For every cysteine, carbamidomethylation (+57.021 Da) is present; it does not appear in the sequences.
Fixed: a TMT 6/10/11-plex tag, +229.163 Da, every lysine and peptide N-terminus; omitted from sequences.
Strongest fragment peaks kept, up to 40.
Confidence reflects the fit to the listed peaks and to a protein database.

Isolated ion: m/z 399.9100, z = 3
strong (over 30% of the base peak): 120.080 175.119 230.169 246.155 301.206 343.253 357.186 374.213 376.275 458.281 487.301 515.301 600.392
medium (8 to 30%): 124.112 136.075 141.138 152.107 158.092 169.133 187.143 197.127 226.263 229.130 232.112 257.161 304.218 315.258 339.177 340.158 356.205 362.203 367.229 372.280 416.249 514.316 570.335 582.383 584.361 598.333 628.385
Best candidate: IDGIT(-18.01)IQAR
Certainty: 0.90
Mods: dehydration on T5
Calculated mass: 1196.7080 Da
Mass error: +0.1 ppm
Share of listed intensity explained: 66%
Bond coverage: 8 of 8
Observed mass: 1196.708 Da
Marked peaks: 515.301 is b3, 230.169 is tag ion, 374.213 is y3, 458.281 is b2, 175.119 is y1, 357.186 is y3-NH3, 487.301 is y4, 343.253 is b1, 246.155 is y2, 600.392 is a4, 628.385 is b4, 158.092 is y1-NH3, 169.133 is int. IT(-18.01)-CO, 315.258 is a1, 229.130 is y2-NH3, 197.127 is int. IT(-18.01), 570.335 is y5, 356.205 is y3-H2O

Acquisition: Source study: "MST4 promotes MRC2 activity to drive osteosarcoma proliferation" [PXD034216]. The sample was prepared from Homo sapiens. Conditions of this sample: strain: SaOS-2; material: osteosarcoma cells; tmt mix: MST4 overexpression and empty vector control, three replicates each. The sample was digested using trypsin. How were the spectra acquired? On Orbitrap Fusion, using HCD.